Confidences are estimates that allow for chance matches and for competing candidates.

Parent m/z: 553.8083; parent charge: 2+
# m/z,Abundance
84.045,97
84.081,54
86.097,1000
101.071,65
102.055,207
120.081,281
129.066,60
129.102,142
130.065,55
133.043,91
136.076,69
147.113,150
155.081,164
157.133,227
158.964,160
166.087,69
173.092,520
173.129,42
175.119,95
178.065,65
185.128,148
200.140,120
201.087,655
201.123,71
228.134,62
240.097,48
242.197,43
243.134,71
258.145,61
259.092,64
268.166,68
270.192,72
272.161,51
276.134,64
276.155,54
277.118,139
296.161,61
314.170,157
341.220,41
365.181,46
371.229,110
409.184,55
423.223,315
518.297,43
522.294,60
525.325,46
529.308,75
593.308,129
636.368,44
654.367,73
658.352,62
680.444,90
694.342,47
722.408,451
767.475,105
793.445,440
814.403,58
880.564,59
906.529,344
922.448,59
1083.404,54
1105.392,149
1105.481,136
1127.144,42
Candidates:
#1 AELASLVFEK (confidence 99%)
Modified residues: none
Precursor mass error: +0.1 ppm
Explained intensity: 68%
Protein's organism: Nitrososphaera viennensis
Neutral mass: 1105.602 Da
Order not fixed by the main ion series: A1-E2, S5-L6
Matched peaks: [(86.097, "imm(L/I)"), (201.087, "b(2)"), (173.092, "a(2)"), (722.408, "y(6)"), (793.445, "y(7)"), (906.529, "y(8)"), (423.223, "y(3)"), (120.081, "imm(F)"), (157.133, "int. LA-CO"), (102.055, "imm(E)"), (314.170, "b(3)"), (147.113, "y(1)"), (185.128, "int. LA"), (129.102, "y(1)-H2O"), (277.118, "int. FE"), (371.229, "int. ASLV"), (84.045, "imm(E-H2O)"), (201.123, "int. SL"), (243.134, "int. EL"), (258.145, "y(2)-H2O"), (296.161, "b(3)-H2O"), (522.294, "y(4)"), (276.155, "y(2)"), (84.081, "imm(K-NH3)"), (272.161, "int. LAS"), (173.129, "int. SL-CO")]

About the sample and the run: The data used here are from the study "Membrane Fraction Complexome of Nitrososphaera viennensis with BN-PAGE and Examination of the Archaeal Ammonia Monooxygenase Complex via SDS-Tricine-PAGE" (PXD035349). Sampled organism(s): Nitrososphaera viennensis EN76. Sample conditions: strain: EN76; material: membrane fraction; medium: freshwater medium with ammonium chloride and pyruvate; setting: continuous bioreactor culture; extract: n-dodecyl-beta-D-maltoside solubilised membrane proteins, gel bands. Proteins were digested with trypsin. The spectra were recorded on Q Exactive HF. Peaks come from MaxQuant's processed lists, in which most multiply charged fragments are given as 1+.